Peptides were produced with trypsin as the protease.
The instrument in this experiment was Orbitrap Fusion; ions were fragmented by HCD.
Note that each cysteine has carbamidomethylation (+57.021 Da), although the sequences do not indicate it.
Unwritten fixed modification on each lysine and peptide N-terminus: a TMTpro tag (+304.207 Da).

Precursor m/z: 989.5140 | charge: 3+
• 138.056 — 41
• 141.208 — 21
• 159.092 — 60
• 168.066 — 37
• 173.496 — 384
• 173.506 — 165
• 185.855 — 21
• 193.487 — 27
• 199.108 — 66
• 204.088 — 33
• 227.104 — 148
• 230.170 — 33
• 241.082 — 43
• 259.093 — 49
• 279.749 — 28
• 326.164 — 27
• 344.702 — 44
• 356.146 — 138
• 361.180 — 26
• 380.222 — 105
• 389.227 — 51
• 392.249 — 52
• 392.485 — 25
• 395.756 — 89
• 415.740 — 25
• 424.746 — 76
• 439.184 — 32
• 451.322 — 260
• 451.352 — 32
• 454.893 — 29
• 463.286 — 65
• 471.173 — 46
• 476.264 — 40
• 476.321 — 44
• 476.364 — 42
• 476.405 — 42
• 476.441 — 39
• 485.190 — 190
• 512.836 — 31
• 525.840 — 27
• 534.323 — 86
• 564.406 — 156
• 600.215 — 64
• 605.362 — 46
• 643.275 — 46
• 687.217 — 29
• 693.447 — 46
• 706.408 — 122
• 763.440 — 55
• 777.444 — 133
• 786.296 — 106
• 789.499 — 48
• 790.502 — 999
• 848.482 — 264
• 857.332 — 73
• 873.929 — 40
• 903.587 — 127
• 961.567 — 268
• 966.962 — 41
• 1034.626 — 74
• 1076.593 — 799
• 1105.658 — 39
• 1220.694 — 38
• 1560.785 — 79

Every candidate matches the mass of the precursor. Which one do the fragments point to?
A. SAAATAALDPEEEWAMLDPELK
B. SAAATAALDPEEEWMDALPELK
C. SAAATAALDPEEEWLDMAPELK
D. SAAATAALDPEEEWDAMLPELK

D; SAAATAALDPEEEWDAMLPELK. The counts of b and y ions that match are 16 for A, 17 for B, 16 for C and 19 for D.

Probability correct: 0.99
Annotation: 159.092 W immonium, 199.108 int(PE-CO), 227.104 int(PE), 241.082 int(EE-H2O), 259.093 int(EE), 356.146 int(PEE), 392.249 b1, 395.756 y4++, 451.322 y1, 463.286 b2, 471.173 int(DPEE), 485.190 int(PEEE), 534.323 b3, 564.406 y2, 605.362 b4, 693.447 y3, 706.408 b5, 777.444 b6, 786.296 int(PEEEWD), 790.502 y4, 848.482 b7, 903.587 y5, 961.567 b8, 1034.626 y6, 1076.593 b9, 1105.658 y7, 1220.694 y8, 1560.785 b13